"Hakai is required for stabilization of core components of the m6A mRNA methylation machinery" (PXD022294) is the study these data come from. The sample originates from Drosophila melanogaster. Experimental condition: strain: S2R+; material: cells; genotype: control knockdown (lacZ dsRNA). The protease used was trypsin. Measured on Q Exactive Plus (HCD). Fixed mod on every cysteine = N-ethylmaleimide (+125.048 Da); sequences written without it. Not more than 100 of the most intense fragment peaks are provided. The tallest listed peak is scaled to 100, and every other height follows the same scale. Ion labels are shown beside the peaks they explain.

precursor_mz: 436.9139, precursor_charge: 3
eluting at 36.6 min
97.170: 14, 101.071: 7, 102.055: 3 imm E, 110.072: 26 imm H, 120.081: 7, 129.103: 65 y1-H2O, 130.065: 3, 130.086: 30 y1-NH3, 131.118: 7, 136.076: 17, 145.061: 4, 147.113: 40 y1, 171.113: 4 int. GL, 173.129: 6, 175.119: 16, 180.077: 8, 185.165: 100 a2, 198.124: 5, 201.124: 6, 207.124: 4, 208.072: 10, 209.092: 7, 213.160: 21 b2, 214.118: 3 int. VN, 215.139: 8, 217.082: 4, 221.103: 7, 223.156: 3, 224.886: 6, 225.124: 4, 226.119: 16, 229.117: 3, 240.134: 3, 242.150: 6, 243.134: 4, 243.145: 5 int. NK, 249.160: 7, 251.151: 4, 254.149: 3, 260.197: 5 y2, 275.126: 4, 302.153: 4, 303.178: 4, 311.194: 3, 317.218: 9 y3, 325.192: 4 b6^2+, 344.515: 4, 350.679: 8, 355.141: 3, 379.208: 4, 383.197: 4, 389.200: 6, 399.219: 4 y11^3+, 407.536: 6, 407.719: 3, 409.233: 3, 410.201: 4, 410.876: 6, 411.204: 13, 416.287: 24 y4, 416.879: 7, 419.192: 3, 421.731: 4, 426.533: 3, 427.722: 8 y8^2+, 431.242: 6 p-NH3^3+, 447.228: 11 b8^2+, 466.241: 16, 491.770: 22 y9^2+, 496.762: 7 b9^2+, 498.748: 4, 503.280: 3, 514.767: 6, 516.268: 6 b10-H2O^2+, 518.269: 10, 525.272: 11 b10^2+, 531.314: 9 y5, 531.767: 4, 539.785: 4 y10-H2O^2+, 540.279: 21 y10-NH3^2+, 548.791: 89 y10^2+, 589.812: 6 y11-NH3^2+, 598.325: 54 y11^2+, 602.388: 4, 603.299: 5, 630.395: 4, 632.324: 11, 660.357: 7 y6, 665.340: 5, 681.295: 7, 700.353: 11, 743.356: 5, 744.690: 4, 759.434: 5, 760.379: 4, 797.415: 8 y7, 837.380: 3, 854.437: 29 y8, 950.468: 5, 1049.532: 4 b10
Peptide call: LVNKGHEDVGLK 99%
Monoisotopic mass: 1307.7197 Da | Error: +0.1 ppm | Precursor neutral mass: 1307.720 Da | Residues the ladder does not order: none